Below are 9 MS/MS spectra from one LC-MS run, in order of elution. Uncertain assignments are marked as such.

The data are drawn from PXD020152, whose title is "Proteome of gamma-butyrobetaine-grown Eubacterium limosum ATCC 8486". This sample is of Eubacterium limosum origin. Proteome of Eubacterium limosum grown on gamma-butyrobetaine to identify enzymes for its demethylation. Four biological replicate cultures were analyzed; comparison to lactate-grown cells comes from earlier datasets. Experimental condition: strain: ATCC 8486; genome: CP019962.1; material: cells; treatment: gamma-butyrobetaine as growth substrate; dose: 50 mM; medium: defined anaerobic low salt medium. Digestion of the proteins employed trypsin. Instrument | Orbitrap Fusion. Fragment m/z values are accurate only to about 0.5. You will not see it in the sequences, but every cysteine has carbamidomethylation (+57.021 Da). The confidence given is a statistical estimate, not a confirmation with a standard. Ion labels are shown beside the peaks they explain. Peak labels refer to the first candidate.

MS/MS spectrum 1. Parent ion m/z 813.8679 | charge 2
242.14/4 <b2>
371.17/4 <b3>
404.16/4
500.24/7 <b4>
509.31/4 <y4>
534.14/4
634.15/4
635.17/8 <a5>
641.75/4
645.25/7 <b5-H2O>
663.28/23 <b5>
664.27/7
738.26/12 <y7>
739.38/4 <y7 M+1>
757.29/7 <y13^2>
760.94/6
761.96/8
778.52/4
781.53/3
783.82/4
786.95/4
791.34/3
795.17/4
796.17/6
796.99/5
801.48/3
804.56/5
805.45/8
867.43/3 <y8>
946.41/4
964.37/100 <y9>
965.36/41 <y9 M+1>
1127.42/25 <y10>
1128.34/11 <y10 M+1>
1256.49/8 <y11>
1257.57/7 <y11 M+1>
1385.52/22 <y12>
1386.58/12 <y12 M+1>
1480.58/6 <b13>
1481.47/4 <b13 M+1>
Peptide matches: {"LQEEYPEGGDAYQK": 0.99}
Modifications: none
Matched intensity: 78%
Precursor neutral mass: 1625.721 Da

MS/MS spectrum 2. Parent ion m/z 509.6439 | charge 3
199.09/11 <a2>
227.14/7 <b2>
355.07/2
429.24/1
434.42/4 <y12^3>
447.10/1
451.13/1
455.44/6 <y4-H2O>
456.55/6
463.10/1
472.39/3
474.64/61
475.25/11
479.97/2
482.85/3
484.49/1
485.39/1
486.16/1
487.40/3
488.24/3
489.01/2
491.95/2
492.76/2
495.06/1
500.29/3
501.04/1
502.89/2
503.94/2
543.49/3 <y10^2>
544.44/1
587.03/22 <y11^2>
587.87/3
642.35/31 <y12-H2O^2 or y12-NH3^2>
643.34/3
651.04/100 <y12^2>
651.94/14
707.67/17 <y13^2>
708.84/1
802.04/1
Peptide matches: {"ILQSADVIITPTKK": 0.90}
Modifications: none
Matched intensity: 59%
Precursor neutral mass: 1525.910 Da

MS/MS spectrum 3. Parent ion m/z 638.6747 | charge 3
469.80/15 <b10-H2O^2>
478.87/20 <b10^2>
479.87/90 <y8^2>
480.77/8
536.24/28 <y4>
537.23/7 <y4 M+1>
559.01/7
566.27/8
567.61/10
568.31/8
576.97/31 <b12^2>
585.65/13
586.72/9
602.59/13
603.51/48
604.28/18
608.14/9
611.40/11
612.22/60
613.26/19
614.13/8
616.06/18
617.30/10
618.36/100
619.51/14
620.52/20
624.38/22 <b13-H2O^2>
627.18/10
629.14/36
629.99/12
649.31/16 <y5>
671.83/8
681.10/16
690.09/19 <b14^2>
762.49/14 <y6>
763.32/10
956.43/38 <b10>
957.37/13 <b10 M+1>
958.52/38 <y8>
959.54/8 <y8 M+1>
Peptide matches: {"IHSSSGTTGQPVIIPYTR": 0.60}
Precursor neutral mass: 1913.002 Da

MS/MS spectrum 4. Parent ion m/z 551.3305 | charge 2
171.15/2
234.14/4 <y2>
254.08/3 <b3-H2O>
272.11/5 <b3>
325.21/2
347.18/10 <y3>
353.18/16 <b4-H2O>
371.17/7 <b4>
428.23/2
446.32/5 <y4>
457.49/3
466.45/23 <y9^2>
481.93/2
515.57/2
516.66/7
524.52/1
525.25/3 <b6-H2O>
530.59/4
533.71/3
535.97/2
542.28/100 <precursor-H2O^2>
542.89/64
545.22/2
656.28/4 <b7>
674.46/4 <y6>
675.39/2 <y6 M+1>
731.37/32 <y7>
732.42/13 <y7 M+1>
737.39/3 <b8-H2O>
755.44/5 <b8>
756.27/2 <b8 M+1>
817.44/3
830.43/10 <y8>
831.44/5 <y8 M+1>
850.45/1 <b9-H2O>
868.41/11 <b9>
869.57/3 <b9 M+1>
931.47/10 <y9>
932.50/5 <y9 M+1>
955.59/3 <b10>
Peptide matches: {"GLTVGDIVISK": 0.99}
Modifications: none
Matched intensity: 75%
Precursor neutral mass: 1100.646 Da

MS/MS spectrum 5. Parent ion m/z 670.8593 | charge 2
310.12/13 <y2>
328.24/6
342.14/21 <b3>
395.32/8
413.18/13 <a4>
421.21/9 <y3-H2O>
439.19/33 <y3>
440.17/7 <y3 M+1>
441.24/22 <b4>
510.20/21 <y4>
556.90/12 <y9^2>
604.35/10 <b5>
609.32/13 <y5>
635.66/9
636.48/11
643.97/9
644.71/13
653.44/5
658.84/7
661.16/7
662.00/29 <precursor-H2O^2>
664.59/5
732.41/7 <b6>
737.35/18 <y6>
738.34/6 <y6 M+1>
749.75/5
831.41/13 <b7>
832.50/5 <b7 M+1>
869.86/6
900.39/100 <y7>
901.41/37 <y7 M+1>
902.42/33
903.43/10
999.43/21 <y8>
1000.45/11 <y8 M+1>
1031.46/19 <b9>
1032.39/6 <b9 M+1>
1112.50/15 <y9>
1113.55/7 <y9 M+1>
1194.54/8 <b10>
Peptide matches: {"LDLVYQVAEYK": 0.99}
Modifications: none
Matched intensity: 78%
Precursor neutral mass: 1339.704 Da

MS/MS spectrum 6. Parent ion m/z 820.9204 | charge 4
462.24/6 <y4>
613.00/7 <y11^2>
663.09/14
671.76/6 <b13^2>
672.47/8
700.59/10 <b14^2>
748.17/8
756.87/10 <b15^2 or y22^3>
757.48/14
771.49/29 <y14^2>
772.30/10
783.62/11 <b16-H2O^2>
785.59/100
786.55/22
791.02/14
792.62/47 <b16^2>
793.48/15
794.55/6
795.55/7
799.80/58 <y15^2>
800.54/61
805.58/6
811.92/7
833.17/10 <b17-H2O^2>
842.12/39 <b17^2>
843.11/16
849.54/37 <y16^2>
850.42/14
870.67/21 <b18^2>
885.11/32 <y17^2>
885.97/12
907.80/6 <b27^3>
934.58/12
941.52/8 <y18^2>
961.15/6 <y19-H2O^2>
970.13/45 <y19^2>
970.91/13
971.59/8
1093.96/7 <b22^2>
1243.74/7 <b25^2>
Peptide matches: {"GSQAILDKVTDTLGLAVGDTTEDGKFSVDATR": 0.90}
Modifications: none
Matched intensity: 52%
Precursor neutral mass: 3279.652 Da

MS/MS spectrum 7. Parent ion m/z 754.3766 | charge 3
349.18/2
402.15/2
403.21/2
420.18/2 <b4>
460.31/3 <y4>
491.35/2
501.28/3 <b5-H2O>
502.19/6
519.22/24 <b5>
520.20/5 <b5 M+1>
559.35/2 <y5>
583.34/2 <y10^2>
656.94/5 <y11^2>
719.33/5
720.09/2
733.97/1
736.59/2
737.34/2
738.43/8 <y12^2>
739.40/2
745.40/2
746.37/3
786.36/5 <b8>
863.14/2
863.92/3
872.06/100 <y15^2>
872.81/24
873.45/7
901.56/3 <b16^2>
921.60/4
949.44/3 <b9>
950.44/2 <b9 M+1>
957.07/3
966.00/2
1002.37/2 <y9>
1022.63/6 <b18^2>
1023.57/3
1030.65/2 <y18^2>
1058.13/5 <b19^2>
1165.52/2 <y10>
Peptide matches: {"SNFAVPGLYFYDNDVVEIAK": 0.99}
Modifications: none
Matched intensity: 70%
Protein match: Glucose-1-phosphate thymidylyltransferase (rfbA, A0AAC9QTH1)
Precursor neutral mass: 2260.108 Da

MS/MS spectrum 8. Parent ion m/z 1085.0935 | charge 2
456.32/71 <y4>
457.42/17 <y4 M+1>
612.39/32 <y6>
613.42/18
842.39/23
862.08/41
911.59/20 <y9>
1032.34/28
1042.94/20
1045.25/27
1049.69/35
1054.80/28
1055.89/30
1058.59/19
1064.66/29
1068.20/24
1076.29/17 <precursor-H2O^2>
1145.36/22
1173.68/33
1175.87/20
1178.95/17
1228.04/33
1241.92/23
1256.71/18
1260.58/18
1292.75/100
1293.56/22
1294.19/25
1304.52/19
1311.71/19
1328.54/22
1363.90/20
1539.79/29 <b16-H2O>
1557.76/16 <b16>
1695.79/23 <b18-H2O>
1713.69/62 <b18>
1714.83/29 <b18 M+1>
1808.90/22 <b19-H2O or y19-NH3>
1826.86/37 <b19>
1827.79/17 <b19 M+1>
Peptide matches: {"ELTASTATVELAAEAVGVIPAR": 0.60}
Precursor neutral mass: 2168.172 Da

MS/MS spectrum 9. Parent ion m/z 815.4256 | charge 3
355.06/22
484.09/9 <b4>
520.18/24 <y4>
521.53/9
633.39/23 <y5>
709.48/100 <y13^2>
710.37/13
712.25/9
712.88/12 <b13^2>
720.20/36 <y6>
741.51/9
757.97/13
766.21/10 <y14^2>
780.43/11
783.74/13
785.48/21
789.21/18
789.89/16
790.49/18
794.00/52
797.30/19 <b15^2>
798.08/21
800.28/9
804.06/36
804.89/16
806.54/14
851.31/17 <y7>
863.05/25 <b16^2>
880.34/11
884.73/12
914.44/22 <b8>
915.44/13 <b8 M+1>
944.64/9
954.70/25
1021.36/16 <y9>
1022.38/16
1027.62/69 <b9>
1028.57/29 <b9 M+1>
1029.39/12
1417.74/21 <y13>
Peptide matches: {"IQEISPVFIPEGIGLMSIDEEK": 0.90}
Modifications: none
Matched intensity: 52%
Protein match: V-type ATP synthase alpha chain (atpA, A0AAC9QWM9)
Precursor neutral mass: 2443.255 Da